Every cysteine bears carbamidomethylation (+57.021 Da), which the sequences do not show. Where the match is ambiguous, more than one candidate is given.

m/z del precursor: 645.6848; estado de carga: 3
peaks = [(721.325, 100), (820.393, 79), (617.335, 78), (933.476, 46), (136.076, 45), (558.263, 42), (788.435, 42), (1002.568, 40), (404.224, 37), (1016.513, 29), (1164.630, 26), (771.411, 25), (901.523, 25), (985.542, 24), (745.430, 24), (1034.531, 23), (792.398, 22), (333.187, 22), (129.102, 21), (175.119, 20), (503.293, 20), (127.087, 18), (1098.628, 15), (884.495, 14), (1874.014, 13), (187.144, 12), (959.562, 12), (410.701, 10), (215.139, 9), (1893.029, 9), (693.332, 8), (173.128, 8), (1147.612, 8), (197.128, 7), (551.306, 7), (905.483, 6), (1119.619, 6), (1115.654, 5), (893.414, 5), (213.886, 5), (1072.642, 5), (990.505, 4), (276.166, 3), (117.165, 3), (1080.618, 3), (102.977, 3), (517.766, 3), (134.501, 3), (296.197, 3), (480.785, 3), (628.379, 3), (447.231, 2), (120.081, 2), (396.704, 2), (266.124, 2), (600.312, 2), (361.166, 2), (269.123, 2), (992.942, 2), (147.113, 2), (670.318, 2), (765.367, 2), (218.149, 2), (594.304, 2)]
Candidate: RDTGQYVLTLK(+43.01)NVAGTR
Conf.: highly likely
Modifications: carbamylation on K11
Monoisotopic mass: 1934.0334 Da
Precursor error: -0.4 ppm
Explained intensity: 80%
Backbone bonds with an ion: 12 of 16
Taxon: Mus musculus
Measured neutral mass: 1934.033 Da
Order taken from the database: R1-Q5
Explained peaks: b6 at 721.325 | b7 at 820.393 | y6 at 617.335 | b8 at 933.476 | imm(Y) at 136.076 | b5 at 558.263 | y7 at 788.435 | y9 at 1002.568 | y4 at 404.224 | b9-H2O at 1016.513 | y7-NH3 at 771.411 | y8 at 901.523 | y9-NH3 at 985.542 | b9 at 1034.531 | a7 at 792.398 | y3 at 333.187 | y1 at 175.119 | y5 at 503.293 | y10-NH3 at 1098.628 | y8-NH3 at 884.495 | int. LT-CO at 187.144 | b7++ at 410.701 | int. LT at 215.139 | a6 at 693.332 | b10 at 1147.612 | int. LT-H2O at 197.128 | a8 at 905.483 | a10 at 1119.619 | y10 at 1115.654 | y2 at 276.166 | b9++ at 517.766 | y6-NH3 at 600.312 | b6++ at 361.166

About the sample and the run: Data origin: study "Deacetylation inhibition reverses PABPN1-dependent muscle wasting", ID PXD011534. Taxonomy: Mus musculus. The study asks how reduced PABPN1 levels cause muscle wasting by comparing proteome and acetylome of mouse muscles expressing shRNA against PABPN1 with control muscles. Acetylated peptides were enriched with anti-acetyl-lysine beads and analysed alongside total proteomes. Recorded for this sample: genotype: PABPN1 knockdown (shRNA); extract: acetyl-lysine peptide enrichment. Enzyme used for proteolysis: trypsin. The data come from Q Exactive.